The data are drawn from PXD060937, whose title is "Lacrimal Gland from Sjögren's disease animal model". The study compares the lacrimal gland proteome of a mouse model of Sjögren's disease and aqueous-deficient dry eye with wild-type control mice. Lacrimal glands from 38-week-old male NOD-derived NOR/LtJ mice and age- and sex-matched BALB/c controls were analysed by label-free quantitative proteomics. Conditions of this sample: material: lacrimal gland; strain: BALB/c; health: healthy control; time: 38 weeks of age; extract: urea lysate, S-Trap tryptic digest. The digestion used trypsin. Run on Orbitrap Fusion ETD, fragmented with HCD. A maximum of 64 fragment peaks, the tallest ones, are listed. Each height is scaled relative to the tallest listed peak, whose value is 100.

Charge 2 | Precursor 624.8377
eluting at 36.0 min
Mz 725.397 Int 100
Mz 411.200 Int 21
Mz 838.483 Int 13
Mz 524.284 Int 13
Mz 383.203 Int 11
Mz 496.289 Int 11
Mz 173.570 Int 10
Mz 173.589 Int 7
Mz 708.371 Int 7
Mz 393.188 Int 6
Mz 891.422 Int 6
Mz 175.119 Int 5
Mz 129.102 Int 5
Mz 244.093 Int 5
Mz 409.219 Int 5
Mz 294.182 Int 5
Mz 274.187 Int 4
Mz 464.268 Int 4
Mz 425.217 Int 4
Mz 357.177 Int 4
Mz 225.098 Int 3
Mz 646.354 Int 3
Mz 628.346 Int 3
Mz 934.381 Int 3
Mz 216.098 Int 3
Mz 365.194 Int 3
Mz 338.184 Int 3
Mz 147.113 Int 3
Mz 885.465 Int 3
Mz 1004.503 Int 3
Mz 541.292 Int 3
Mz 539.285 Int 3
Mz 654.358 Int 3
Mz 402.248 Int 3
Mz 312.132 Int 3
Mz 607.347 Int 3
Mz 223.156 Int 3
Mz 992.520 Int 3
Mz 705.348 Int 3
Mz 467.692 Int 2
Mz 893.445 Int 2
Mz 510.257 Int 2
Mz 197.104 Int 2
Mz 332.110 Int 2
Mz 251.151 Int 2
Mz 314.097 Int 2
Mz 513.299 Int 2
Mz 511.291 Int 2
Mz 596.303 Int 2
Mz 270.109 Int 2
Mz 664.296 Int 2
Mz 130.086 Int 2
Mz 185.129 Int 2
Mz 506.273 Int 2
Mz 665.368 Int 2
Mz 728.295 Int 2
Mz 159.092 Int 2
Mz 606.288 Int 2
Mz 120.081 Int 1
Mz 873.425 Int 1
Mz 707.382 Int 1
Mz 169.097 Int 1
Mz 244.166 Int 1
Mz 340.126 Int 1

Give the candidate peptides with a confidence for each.
VSSHIPPENIR
ID confidence: almost certain, 99%

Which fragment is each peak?
175.119	y1
402.248	y3
628.346	y5
725.397	y6
838.483	y7
411.200	b4
524.284	b5
707.382	y6-H2O
708.371	y6-NH3
169.097	b2-H2O
393.188	b4-H2O
506.273	b5-H2O
383.203	a4
496.289	a5
197.104	internal SH-CO
216.098	internal EN-CO
223.156	internal HI-CO
225.098	internal SH
244.093	internal EN
251.151	internal HI
312.132	internal SSH
338.184	internal SHI
357.177	internal ENI
425.217	internal SSHI